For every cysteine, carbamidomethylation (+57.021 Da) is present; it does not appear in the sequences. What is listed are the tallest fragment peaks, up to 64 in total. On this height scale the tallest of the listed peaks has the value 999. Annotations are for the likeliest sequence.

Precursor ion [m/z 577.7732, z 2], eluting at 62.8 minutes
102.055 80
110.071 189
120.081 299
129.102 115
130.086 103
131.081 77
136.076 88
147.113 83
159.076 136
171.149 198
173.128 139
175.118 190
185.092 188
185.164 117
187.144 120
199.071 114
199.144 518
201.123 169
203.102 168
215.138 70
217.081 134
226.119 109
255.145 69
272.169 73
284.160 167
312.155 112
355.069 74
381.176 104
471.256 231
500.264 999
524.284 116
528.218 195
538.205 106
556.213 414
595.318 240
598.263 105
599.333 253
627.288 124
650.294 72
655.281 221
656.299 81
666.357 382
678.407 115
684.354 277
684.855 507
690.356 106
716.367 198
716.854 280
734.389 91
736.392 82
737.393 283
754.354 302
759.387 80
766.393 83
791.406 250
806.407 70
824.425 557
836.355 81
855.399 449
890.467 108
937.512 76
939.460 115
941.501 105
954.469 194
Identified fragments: 175.118 -> y1+, 272.169 -> y2+, 500.264 -> y4+, 599.333 -> y5+, 736.392 -> y6+, 556.213 -> b5+, 655.281 -> b6+, 255.145 -> y2-NH3+, 538.205 -> b5-H2O+, 528.218 -> a5+, 627.288 -> a6+, 110.071 -> H immonium, 136.076 -> Y immonium
Interpretation: [Gln->pyro-Glu]-QGYSHVPMPR
How sure: very high
Alternatives: none
Mods: cyclisation to pyroglutamate on the N-terminus | Theoretical neutral mass: 1153.5339 Da | Explained intensity: 25% | Cleavages seen: 5 of 9 | Observed mass: 1153.532 Da
Probably co-isolated: ESISAAASYVR [z=2] - 217.081 -> b2+, 524.284 -> y4+, 595.318 -> y5+, 666.357 -> y6+, 737.393 -> y7+, 824.425 -> y8+, 937.512 -> y9+

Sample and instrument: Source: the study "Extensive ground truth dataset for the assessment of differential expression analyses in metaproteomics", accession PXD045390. The proteins underwent trypsin digestion. Mass spectrometer: Orbitrap Exploris 480. Fragmentation method: HCD.